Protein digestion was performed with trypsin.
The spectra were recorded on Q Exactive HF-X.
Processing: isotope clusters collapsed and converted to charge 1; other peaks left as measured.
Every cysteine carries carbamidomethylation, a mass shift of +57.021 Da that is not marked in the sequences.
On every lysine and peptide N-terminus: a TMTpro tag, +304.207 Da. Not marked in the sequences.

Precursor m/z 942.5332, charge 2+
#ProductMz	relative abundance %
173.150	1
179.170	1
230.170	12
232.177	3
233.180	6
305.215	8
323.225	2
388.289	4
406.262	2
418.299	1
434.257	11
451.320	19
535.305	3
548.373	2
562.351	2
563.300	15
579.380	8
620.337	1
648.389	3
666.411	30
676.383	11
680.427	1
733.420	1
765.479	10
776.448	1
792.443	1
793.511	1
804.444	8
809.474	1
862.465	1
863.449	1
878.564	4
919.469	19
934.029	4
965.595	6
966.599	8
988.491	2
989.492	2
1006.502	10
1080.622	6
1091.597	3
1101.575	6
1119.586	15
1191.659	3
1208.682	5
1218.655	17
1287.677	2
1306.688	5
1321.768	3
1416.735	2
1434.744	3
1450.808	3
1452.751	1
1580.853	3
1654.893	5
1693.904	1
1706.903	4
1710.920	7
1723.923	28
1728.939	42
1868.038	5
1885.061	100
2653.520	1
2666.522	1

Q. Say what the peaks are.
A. 305.22 -> tag ion; 406.26 -> a1; 434.26 -> b1; 451.32 -> y1; 535.31 -> a2; 562.35 -> y2-NH3; 563.30 -> b2; 579.38 -> y2; 648.39 -> a3; 666.41 -> y3; 676.38 -> b3; 765.48 -> y4; 776.45 -> a4; 804.44 -> b4; 878.56 -> y5; 919.47 -> b5; 965.60 -> y6; 988.49 -> b6-H2O; 989.49 -> b6-H2O 13C; 1006.50 -> b6; 1080.62 -> y7; 1091.60 -> a7; 1101.58 -> b7-H2O; 1119.59 -> b7; 1191.66 -> y8-NH3; 1208.68 -> y8; 1218.66 -> b8; 1287.68 -> b9-H2O; 1321.77 -> y9; 1450.81 -> y10

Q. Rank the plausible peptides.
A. EEIQDSLVSQK (0.99)

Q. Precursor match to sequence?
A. Calculated m/z 942.5321 implies an error of +1.1 ppm.

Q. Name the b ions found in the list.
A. b1, b2, b3, b4, b5, b6, b7 and b8.

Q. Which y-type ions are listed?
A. y1, y2, y3, y4, y5, y6, y7, y8, y9 and y10.

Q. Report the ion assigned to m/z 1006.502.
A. The annotation at m/z 1006.502 is b6, which stands for the first 6 residues (EEIQDS), charge 1+.